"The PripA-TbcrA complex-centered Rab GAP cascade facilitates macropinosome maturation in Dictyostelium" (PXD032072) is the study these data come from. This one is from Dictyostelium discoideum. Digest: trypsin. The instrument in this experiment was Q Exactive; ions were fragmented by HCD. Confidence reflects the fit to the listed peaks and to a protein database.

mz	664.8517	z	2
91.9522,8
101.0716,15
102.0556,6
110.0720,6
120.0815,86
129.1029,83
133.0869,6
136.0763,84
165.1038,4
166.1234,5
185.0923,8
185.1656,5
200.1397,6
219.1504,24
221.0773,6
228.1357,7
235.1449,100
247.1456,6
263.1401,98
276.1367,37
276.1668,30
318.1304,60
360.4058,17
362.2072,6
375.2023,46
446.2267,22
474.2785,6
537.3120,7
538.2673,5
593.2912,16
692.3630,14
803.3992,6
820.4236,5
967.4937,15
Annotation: 221.0773 is y2 | 318.1304 is y3 | 446.2267 is y4 | 593.2912 is y5 | 692.3630 is y6 | 820.4236 is y7 | 967.4937 is y8 | 263.1401 is b2 | 362.2072 is b3 | 803.3992 is y7-NH3 | 235.1449 is a2 | 185.0923 is int(PS) | 200.1397 is int(QV-CO) | 219.1504 is int(VF-CO) | 228.1357 is int(QV) | 247.1456 is int(VF) | 276.1367 is int(FQ) | 375.2023 is int(VFQ) | 538.2673 is int(YVFQ) | 101.0716 is imm(Q) | 120.0815 is imm(F) | 136.0763 is imm(Y)
Proposed sequence: VYVFQVFKPSD
Match confidence: confident, 99%
Intensity explained: 79%
Protein match: PH domain-containing protein DDB_G0275795 (DDB_G0275795, Q1ZXL0)
Residues: 193-203
Organism: Dictyostelium discoideum
Peptide ends: one end was not made by the enzyme
Residues whose order the peaks leave open: V1-Y2, S10-D11